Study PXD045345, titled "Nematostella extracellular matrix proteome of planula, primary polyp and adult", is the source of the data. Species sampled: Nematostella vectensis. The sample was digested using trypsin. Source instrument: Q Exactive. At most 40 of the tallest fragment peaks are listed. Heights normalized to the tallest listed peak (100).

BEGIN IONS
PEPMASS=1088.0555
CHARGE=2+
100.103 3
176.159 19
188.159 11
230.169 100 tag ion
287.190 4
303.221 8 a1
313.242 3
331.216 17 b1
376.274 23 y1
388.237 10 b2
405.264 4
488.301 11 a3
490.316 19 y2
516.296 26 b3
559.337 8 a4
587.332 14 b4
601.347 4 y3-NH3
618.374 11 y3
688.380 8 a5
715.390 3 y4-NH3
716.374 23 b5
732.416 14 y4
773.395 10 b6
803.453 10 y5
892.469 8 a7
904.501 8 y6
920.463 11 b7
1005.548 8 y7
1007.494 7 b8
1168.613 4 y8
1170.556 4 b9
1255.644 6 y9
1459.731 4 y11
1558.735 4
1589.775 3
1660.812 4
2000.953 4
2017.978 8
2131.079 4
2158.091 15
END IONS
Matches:
- [TMT6plex]-TGQAEGFSYTTANQNK[TMT6plex] (very high)
Modifications: a TMT 6/10/11-plex tag on the N-terminus and a TMT 6/10/11-plex tag on K16; Molecular formula: C88[13C]8H149N23[15N]2O32; Precursor error: -2.1 ppm; Matched intensity: 81%; Species: Nematostella vectensis; Observed mass: 2174.096 Da